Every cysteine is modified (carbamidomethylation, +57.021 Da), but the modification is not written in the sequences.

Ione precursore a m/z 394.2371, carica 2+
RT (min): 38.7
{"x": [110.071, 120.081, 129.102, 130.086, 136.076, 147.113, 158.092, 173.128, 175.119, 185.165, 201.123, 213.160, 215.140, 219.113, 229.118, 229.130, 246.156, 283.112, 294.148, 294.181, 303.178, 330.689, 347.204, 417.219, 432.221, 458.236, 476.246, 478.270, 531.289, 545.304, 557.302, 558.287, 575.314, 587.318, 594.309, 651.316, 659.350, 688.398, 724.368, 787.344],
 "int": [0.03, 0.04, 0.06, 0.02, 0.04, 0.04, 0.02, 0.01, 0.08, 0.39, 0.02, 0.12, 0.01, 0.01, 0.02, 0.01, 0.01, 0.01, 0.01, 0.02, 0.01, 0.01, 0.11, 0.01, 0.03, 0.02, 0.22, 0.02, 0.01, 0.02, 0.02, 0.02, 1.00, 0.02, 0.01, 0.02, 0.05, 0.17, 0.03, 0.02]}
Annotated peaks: 158.092 [y1-NH3] | 175.119 [y1] | 185.165 [a2] | 201.123 [internal VE-CO] | 213.160 [b2] | 229.118 [internal VE] | 229.130 [y2-NH3] | 246.156 [y2] | 347.204 [y3] | 458.236 [y4-H2O] | 476.246 [y4] | 557.302 [y5-H2O] | 558.287 [y5-NH3] | 575.314 [y5] | 688.398 [y6]
Assignment: VIVETAR
Confidence in the match: secure, 99%
Modifications: none | Theoretical neutral mass: 786.4600 Da | Mass error: -0.4 ppm | Stretches of unproven order: none

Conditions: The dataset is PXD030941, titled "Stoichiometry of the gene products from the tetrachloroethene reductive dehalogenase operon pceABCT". Cleavage enzyme: trypsin. The instrument was Orbitrap Exploris 480.